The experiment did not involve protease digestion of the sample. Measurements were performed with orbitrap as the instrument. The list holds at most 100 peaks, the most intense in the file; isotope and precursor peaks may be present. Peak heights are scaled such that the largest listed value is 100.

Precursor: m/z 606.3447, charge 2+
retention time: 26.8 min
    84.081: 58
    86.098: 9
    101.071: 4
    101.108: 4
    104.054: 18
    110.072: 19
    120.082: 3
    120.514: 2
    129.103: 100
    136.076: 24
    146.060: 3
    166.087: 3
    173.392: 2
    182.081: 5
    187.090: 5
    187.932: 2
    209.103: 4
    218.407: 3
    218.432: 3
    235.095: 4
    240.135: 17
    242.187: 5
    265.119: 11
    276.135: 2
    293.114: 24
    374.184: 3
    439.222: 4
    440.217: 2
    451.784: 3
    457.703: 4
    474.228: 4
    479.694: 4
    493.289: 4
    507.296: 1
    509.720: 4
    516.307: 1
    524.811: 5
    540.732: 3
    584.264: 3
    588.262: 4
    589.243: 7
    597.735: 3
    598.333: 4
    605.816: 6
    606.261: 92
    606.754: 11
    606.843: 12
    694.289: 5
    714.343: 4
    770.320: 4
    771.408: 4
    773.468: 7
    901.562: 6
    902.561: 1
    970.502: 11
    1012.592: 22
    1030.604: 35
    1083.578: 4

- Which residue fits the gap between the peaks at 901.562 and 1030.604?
  The two peaks differ by 129.042; this matches glutamate (E), residue mass 129.043.

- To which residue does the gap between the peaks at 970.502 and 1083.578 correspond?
  The separation is 113.076, consistent with leucine or isoleucine (L/I) at residue mass 113.084.

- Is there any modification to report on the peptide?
  No.

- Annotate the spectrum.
  - y1 +Y, 182.08
- y3 +KE, 439.22
- y5 +FQ, 714.34
- y7 +KQ, 970.50
- y8 +L, 1083.58
- b2 +KL, 242.19
- b6, 773.47
- b7 +K, 901.56
- b8 +E, 1030.60
- y2-H2O, 293.11
- b8-H2O, 1012.59
- b8-NH3²⁺, 507.30
- a1, 101.11
- immonium K-NH3, 84.08
- immonium L/I, 86.10
- immonium Q, 101.07
- immonium F, 120.08
- immonium Y, 136.08
- b7 iso1, 902.56

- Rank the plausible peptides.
  KLKQFQKEY
Chance of being right: 99%
Other candidates: n/a